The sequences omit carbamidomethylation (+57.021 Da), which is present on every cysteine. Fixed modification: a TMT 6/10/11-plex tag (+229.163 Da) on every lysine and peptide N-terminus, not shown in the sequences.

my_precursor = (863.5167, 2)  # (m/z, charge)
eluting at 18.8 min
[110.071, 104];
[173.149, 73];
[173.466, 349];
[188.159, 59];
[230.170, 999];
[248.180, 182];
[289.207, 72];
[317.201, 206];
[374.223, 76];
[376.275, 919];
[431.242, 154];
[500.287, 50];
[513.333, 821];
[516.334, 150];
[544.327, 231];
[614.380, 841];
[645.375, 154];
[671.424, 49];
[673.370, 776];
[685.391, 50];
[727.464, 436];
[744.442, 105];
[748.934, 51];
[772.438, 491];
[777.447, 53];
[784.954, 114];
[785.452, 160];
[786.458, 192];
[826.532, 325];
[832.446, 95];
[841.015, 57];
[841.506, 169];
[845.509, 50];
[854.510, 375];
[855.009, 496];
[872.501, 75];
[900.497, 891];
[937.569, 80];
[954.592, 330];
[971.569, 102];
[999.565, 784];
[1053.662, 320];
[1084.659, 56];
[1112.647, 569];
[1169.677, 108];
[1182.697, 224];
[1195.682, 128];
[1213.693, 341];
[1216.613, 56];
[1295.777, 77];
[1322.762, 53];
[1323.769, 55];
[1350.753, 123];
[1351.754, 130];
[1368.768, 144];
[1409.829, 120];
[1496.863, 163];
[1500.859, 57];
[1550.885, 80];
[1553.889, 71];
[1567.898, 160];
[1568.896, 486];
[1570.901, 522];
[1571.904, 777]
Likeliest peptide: SGGLEVQVITHK (0.99)
Modifications: only the fixed ones
Calculated mass: 1725.0191 Da
Precursor error: -0.1 ppm
Explained intensity: 74%
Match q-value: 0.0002
Source protein: Actin-related protein 3 (CTHT_0004610, G0RXX3)
Location: 378-389
Organism: Chaetomium thermophilum
Order taken from the database: none
Peak labels:
110.071	imm. H
230.170	cleaved tag
289.207	a1
317.201	b1
374.223	b2
376.275	y1
431.242	b3
513.333	y2
516.334	a4
544.327	b4
614.380	y3
645.375	a5
673.370	b5
727.464	y4
744.442	a6
772.438	b6
826.532	y5
854.510	prec-H2O++
855.009	prec-H2O++ isotope
872.501	a7
900.497	b7
937.569	y6-NH3
954.592	y6
971.569	a8
999.565	b8
1053.662	y7
1084.659	a9
1112.647	b9
1182.697	y8
1195.682	b10-H2O
1213.693	b10
1295.777	y9
1322.762	a11
1323.769	a11 isotope
1350.753	b11
1351.754	b11 isotope
1409.829	y11

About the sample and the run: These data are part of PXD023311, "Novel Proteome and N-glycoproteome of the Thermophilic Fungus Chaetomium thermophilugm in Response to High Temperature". This one is from Thermochaetoides thermophila. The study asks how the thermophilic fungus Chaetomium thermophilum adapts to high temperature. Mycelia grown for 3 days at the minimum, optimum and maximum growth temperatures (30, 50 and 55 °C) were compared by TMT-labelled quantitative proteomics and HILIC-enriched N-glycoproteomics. Conditions of this sample: strain: CGMCC 3.17990; material: mycelium; medium: CCM medium; time: 3 days growth; temperature: 30, 50 and 55 °C mixed in one TMT set; fraction: 9. Enzymatic digestion was performed using trypsin. Run on Q Exactive Plus, fragmented with HCD.